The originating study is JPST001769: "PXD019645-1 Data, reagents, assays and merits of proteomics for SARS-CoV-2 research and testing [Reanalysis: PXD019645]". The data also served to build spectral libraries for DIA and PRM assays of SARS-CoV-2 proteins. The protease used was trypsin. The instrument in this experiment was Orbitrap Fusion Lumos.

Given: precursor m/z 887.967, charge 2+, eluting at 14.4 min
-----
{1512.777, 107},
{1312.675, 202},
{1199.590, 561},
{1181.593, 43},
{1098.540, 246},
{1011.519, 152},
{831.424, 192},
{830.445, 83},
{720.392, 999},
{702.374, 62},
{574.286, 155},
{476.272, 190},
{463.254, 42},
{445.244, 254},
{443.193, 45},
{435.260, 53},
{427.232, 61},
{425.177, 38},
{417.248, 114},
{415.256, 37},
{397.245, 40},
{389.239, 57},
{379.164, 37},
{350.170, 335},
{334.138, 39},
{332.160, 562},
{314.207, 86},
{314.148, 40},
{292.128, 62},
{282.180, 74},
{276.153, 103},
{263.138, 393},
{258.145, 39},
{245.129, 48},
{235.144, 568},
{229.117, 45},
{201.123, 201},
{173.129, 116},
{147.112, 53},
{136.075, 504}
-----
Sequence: YVSLITSYQPFSLEK
Match confidence: almost certain
Could also be: -
Intensity explained: 90%
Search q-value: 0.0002
Neutral mass: 1773.919 Da
Peak annotations:
Y immonium	136.075
y1	147.112
SL-CO internal	173.129
SL internal	201.123
a2	235.144
b2-H2O	245.129
y2-H2O	258.145
b2	263.138
y2	276.153
YQ internal	292.128
SLI internal	314.207
b3-H2O	332.160
b3	350.170
y3	389.239
SLIT internal	415.256
a4	435.260
b4-H2O	445.244
b4	463.254
y4	476.272
PFSLE internal	574.286
y6-H2O	702.374
y6	720.392
y7-H2O	830.445
y7-NH3	831.424
y8	1011.519
y9	1098.540
y10	1199.590
y11	1312.675